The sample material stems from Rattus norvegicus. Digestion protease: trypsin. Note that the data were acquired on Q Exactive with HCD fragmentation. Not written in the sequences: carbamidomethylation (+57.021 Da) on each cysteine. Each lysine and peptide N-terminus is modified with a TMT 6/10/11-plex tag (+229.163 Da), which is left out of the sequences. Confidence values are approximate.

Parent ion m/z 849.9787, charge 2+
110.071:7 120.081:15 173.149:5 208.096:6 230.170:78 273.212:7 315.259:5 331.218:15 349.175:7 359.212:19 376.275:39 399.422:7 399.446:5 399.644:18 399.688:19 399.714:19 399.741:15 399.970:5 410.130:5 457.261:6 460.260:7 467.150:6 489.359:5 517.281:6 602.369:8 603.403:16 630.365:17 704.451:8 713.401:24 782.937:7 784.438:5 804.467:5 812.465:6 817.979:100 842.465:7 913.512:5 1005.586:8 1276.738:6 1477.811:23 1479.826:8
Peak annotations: {"376.275": "y(1) +K", "489.359": "y(2) +L", "603.403": "y(3) +N", "704.451": "y(4) +T", "359.212": "b(1) +E", "460.260": "b(2) +T", "517.281": "b(3) +G", "630.365": "b(4) +L", "1005.586": "y(7)-CH4SO", "1276.738": "y(10)-CH4SO", "713.401": "b(5)-CH4SO", "784.438": "b(6)-CH4SO", "331.218": "a(1)", "602.369": "a(4)", "817.979": "precursor-CH4SO^2", "120.081": "Imm-F", "230.170": "whole tag"}
Rank 1: ETGLM[Oxidation]AFTNLK
Posterior probability: 99%
Next best: nothing close
Formula: C70[13C]8H129N15[15N]2O22S | Calculated monoisotopic mass: 1697.9428 Da | Mass error: +0.0 ppm | Matched intensity: 65% | Bonds covered: 8 of 10 | Measured neutral mass: 1697.943 Da